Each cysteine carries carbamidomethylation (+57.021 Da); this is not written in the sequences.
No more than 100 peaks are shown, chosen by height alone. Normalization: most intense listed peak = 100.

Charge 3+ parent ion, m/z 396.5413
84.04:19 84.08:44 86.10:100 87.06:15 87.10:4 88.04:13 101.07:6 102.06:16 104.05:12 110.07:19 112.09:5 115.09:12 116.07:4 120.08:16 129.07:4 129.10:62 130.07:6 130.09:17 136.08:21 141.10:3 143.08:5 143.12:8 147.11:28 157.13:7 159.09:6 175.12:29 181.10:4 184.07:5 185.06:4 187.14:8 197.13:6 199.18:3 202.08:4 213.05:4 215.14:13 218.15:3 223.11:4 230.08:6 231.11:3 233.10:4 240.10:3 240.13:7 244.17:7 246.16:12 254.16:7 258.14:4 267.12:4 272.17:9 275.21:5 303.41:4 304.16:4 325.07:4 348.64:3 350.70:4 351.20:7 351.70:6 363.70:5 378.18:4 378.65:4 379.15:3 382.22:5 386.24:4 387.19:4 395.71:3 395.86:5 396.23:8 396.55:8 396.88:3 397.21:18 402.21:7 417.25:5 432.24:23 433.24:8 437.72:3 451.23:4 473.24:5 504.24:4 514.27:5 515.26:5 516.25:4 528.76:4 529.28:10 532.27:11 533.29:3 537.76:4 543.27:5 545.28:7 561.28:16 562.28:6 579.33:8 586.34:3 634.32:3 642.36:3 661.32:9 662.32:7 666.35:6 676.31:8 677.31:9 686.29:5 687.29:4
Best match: LEAAHFDEKK, probability 99%
Mods: none; Molecular formula: C53H82N14O17; Precursor error: +3.2 ppm; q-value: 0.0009; Source protein: Probable ATP-dependent RNA helicase DDX49 (DDX49, Q9Y6V7); Position in protein: 399-408; Taxon: Homo sapiens; Order not fixed by the main ion series: F6-E8
Peaks accounted for: 84.04 E-H2O immonium | 84.08 K-NH3 immonium | 86.10 L/I immonium | 87.10 L/I immonium 13C | 88.04 D immonium | 102.06 E immonium | 110.07 H immonium | 120.08 F immonium | 129.10 y1-H2O | 130.09 y1-NH3 | 147.11 y1 | 215.14 a2 | 275.21 y2 | 386.24 y3-H2O | 402.21 y6 2+ | 437.72 y7 2+ | 473.24 y8 2+ | 528.76 y9-H2O 2+ | 537.76 y9 2+ | 666.35 y5

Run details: The sample comes from Homo sapiens. Sample conditions: material: anti-Flag immunoprecipitate from whole-cell lysate; extract: Flag affinity pull-down, SDS-PAGE gel bands. Protease used: trypsin. Spectra were acquired by HCD fragmentation; the instrument was Q Exactive HF.